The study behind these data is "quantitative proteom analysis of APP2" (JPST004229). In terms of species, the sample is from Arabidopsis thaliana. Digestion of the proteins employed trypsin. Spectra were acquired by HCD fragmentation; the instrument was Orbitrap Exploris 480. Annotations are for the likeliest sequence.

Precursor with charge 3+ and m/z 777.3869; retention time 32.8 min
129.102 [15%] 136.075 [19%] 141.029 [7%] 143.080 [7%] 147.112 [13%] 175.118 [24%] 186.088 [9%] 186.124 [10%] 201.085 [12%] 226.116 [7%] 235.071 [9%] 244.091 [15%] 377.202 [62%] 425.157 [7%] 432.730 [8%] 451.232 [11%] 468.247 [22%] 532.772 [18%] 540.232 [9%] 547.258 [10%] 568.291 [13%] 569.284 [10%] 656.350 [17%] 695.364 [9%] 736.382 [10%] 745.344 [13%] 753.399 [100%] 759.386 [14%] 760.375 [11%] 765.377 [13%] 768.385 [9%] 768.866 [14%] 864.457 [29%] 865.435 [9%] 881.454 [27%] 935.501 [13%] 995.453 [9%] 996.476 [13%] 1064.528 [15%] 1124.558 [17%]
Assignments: 175.118 y1 | 656.350 y5 | 753.399 y6 | 377.202 y6^2 | 881.454 y8 | 996.476 y9 | 1124.558 y11 | 765.377 b9 | 864.457 b10 | 935.501 b11 | 1064.528 b12 | 736.382 y6-NH3 | 143.080 internal AA | 186.088 internal GQ | 201.085 internal AE | 226.116 internal PQ | 244.091 internal GAD | 451.232 internal PPQQ
Rank 1: APPAGQTAAVAEAAGADGAPPQQQR
Match confidence: 90%
Formula: C97H156N32O35
Matched intensity: 61%
Cleavages seen: 10 of 24
Neutral mass: 2329.139 Da
Order not shown by the fragments: A1-A9, G15-A16, G18-A19, P21-Q24